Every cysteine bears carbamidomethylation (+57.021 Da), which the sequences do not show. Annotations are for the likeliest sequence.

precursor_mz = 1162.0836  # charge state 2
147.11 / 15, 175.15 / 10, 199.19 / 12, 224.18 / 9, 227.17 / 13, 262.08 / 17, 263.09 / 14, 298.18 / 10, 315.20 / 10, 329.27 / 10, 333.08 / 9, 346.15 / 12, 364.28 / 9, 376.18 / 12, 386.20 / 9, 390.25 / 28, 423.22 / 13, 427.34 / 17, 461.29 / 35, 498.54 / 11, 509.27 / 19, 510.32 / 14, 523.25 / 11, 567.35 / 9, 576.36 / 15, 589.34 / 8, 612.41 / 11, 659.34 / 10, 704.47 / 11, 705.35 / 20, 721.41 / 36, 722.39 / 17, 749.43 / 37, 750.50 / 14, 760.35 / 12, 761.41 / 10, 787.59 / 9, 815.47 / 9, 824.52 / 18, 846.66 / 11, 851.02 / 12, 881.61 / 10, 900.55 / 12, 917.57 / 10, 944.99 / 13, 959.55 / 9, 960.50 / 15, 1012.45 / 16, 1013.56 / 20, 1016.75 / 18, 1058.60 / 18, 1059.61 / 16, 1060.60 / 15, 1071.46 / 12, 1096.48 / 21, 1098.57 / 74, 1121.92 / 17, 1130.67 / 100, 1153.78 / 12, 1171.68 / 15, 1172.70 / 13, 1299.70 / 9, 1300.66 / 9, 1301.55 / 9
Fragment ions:
y1: 147.11
y2: 262.08
y3: 333.08
y4: 390.25
y5: 461.29
y6: 576.36
y8: 824.52
y19++: 1013.56
b2: 227.17
b3: 298.18
b4: 427.34
b6: 612.41
b7: 749.43
b9: 959.55
b10: 1058.60
b11: 1171.68
b12: 1299.70
y3-H2O: 315.20
y7-H2O: 705.35
a2: 199.19
a7: 721.41
b7 13C: 750.50
b11 13C: 1172.70
b12 13C: 1300.66
Top candidate: ILAEANHPLVIQAETM(+15.99)DAGADK
Estimated confidence: near certain, 99%
PTMs: oxidation on M16; Monoisotopic mass: 2322.1526 Da; Precursor error: +0.0 ppm; Matched intensity: 39%; Cleavages seen: 16 of 21; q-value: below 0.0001; Organism: Mycolicibacterium smegmatis

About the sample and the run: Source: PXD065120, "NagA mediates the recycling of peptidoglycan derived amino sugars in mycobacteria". Species of origin: Mycolicibacterium smegmatis. Sample conditions: material: whole cells; medium: Middlebrook 7H9; time: mid-exponential phase (OD600 0.8); genotype: nagA deletion mutant. Protease for the digest: trypsin. Which instrument? Orbitrap Fusion. MS2 resolution: low (0.5 m/z tolerance).